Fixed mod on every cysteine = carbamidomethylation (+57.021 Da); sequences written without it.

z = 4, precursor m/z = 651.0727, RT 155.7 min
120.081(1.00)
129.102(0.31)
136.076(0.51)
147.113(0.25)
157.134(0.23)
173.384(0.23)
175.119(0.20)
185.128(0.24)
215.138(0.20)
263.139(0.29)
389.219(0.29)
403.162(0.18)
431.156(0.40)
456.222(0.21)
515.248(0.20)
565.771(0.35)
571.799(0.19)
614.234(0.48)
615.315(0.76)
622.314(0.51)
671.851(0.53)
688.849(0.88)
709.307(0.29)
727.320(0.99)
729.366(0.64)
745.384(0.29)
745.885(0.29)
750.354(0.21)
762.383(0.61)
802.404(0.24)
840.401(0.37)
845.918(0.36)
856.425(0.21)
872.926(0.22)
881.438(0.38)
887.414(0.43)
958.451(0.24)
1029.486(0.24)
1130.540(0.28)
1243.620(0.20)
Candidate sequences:
1. HTCGGTLIASNFVLTAAHCISNTR, 99%
Mods: only the fixed ones | Formula: C109H177N35O35S2 | Error: +1.1 ppm | Share of listed intensity explained: 61% | Cleavages seen: 14 of 23 | Residues the ladder does not order: H1-T6, C19-T23
Fragment matches:
175.12	y1
750.35	y6
887.41	y7
958.45	y8
1029.49	y9
515.25	y9^2
1130.54	y10
565.77	y10^2
1243.62	y11
622.31	y11^2
671.85	y12^2
745.38	y13^2
802.40	y14^2
845.92	y15^2
881.44	y16^2
614.23	b6
727.32	b7
840.40	b8
456.22	b9^2
872.93	y16-NH3^2
709.31	b7-H2O
157.13	internal-IA-CO
185.13	internal-IA
215.14	internal-TL
120.08	imm F
745.89	y13^2 isotope

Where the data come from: Cleaved with trypsin. Which instrument and fragmentation? Orbitrap Fusion and HCD.